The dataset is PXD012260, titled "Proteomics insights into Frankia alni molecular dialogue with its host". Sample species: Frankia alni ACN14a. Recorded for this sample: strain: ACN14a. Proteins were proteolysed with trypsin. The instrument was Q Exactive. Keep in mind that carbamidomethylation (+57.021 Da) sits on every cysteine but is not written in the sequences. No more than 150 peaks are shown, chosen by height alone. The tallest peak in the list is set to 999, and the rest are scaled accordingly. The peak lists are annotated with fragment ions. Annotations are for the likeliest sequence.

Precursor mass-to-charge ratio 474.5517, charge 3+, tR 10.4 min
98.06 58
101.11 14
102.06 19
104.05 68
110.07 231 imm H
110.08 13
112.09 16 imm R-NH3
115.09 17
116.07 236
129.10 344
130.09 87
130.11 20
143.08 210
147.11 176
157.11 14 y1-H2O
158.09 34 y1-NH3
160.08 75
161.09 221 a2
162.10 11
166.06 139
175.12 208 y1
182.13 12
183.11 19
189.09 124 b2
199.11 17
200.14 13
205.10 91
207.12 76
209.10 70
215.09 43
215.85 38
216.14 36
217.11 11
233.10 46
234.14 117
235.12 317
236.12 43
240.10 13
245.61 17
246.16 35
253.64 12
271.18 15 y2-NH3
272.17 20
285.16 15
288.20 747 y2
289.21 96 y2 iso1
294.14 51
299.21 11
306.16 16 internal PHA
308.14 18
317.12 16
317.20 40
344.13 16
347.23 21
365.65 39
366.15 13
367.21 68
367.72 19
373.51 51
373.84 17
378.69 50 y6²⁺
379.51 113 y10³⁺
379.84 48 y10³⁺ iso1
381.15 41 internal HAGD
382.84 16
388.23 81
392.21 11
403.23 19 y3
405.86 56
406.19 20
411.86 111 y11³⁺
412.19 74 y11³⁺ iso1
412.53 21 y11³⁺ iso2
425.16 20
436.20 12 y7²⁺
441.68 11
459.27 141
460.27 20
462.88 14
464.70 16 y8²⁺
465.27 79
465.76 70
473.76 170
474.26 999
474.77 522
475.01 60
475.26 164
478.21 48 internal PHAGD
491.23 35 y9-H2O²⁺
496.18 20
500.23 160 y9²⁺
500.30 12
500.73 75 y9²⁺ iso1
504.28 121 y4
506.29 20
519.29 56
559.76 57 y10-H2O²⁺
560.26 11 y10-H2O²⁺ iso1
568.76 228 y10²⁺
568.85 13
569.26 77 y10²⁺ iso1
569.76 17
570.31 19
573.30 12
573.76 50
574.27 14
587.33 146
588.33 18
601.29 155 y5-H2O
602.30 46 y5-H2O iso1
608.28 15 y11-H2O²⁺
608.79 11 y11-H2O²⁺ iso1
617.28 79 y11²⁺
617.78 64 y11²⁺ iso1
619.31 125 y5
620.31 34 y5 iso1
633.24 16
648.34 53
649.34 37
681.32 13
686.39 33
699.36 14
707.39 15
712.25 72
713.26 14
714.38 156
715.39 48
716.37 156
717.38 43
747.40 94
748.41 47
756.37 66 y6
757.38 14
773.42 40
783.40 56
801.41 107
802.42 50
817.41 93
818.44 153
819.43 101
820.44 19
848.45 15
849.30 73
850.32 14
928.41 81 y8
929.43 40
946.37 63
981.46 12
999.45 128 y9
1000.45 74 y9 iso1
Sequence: STPHAGDHDTDLR (almost certain)
Modified residues: none
Chemical formula: C57H88N20O23
Explained intensity: 35%
Protein: Proline iminopeptidase (pip, Q0RT91)
Precursor neutral mass: 1420.633 Da
Residues whose order the peaks leave open: S1-T2
Apparently also in the isolation window: KAVEGSLSR/2 at m/z 473.77, with b2 200.14, b3 299.21, y5 519.29, y7 747.40, y8 818.44